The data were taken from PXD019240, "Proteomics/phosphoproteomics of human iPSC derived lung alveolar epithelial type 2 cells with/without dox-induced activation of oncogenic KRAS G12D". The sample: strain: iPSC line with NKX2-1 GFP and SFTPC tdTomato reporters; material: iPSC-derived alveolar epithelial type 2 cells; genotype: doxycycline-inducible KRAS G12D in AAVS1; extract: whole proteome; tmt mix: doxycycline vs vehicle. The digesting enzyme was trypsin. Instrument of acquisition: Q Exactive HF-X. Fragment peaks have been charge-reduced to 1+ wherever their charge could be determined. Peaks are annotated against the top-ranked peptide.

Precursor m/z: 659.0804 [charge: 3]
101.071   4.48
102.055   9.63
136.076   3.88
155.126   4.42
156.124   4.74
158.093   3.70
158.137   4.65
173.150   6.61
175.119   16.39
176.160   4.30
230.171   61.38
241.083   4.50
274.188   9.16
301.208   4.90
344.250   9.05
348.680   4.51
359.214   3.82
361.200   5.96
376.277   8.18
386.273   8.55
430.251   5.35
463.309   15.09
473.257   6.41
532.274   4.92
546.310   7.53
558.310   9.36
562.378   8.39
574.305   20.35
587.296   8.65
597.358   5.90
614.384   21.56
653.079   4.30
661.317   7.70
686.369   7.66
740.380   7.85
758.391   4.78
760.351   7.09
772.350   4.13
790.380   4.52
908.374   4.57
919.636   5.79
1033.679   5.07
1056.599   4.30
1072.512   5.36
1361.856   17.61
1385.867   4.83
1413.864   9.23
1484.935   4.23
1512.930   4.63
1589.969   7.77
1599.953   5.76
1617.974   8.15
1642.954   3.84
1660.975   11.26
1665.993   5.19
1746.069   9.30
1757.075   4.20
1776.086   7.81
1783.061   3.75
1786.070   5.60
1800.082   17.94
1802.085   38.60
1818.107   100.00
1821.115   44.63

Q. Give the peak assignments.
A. 230.171 -> cleaved tag, 376.277 -> y(1), 386.273 -> b(1), 463.309 -> y(2), 562.378 -> y(3), 597.358 -> b(3)-NH3, 614.384 -> b(3), 653.079 -> prec-H2O³⁺, 919.636 -> y(4), 1033.679 -> y(5), 1056.599 -> b(7), 1361.856 -> y(8), 1385.867 -> a(8), 1413.864 -> b(8), 1484.935 -> a(9), 1512.930 -> b(9), 1589.969 -> y(10), 1599.953 -> b(10)

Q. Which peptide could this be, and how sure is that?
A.
- (+229.16)-RIDTNLNK(+229.16)VSK(+229.16) [0.99]

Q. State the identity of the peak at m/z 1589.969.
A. The peak at m/z 1589.969 is y(10): the last 10 residues (IDTNLNKVSK), charge 1+.

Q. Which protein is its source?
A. Succinate dehydrogenase [ubiquinone] iron-sulfur subunit, mitochondrial (SDHB, P21912), residues 116 to 126.

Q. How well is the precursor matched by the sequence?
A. Expected m/z 659.0804; deviation 0.0 ppm.